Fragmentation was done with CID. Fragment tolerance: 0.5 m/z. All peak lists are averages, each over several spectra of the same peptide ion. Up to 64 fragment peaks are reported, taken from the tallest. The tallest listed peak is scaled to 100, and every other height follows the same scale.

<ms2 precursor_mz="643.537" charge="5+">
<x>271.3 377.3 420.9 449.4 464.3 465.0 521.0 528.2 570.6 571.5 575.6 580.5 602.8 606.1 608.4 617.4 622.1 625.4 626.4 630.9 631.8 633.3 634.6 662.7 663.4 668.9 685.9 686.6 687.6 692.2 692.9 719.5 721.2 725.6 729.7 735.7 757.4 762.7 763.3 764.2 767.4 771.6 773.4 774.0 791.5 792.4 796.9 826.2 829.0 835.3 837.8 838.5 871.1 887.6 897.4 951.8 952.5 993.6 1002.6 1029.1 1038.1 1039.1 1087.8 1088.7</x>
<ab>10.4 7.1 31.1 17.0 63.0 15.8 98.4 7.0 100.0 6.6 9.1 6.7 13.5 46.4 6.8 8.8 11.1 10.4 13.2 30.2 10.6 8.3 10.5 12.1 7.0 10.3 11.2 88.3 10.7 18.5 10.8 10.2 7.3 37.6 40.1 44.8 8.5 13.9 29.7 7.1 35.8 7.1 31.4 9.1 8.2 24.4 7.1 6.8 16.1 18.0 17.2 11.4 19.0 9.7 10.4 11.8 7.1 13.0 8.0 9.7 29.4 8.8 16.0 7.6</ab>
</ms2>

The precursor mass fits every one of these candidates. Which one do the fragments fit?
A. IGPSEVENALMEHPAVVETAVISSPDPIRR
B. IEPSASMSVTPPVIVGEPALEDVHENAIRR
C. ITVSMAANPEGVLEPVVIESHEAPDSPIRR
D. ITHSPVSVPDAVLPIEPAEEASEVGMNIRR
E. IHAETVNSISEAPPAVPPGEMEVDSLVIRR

Result: A, IGPSEVENALMEHPAVVETAVISSPDPIRR.

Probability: 99%
Explained peaks: 271.3 -> y4++; 377.3 -> y6++; 420.9 -> y7++; 464.3 -> y8++; 521.0 -> y9++; 606.1 -> y11++; 721.2 -> y13++; 735.7 -> y20+++; 773.4 -> y21+++; 796.9 -> y22+++; 826.2 -> b8; 897.4 -> b9; 837.8 -> b16++; 887.6 -> b17++; 1002.6 -> b19++; 1038.1 -> b20++; 1087.8 -> b21++; 570.6 -> y10++ or y16+++; 829.0 -> b16-H2O++ or y23-H2O+++; 993.6 -> b19-H2O++ or b10-NH3